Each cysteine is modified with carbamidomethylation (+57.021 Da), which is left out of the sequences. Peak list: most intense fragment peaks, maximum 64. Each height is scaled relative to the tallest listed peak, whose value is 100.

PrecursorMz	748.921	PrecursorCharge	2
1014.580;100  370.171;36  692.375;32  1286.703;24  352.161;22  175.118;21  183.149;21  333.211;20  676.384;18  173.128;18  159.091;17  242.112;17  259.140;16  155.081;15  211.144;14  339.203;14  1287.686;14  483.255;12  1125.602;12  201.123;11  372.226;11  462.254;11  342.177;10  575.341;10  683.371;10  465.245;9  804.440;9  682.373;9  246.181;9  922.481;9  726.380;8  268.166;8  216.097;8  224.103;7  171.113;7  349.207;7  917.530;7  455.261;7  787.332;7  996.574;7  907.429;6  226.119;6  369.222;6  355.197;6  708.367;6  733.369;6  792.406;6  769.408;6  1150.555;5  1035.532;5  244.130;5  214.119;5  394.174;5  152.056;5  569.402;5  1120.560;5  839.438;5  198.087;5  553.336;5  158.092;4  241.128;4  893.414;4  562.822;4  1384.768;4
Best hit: LPGSQPLQTLESVK
Assignment confidence: 99%
Could also be: none
Modified residues: none; Elemental formula: C66H113N17O22; Calculated mass: 1495.8246 Da; Intensity explained: 63%; Bonds covered: 12 of 13; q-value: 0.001; Precursor neutral mass: 1495.827 Da; Order not shown by the fragments: V13-K14
Interpreted peaks: 155.081 -> PG internal, 183.149 -> a2, 198.087 -> SQ-H2O internal, 211.144 -> b2, 216.097 -> SQ internal, 224.103 -> PGS-H2O internal, 226.119 -> QP internal, 242.112 -> PGS internal, 246.181 -> y2, 268.166 -> b3, 333.211 -> y3, 339.203 -> QPL internal, 355.197 -> b4, 370.171 -> PGSQ internal, 455.261 -> a5, 462.254 -> y4, 465.245 -> b5-H2O, 483.255 -> b5, 553.336 -> PLQTL internal, 562.822 -> y10-H2O²⁺, 575.341 -> y5, 676.384 -> y6, 682.373 -> PLQTLE internal, 683.371 -> y13-H2O²⁺, 692.375 -> y13²⁺, 804.440 -> y7, 917.530 -> y8, 996.574 -> y9-H2O, 1014.580 -> y9, 1125.602 -> y10-NH3, 1286.703 -> y12

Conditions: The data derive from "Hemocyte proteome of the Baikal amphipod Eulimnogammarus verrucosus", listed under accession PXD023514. The sample: organism: Eulimnogammarus verrucosus; material: hemocytes. Digestion protease: trypsin. These spectra were measured on Q Exactive.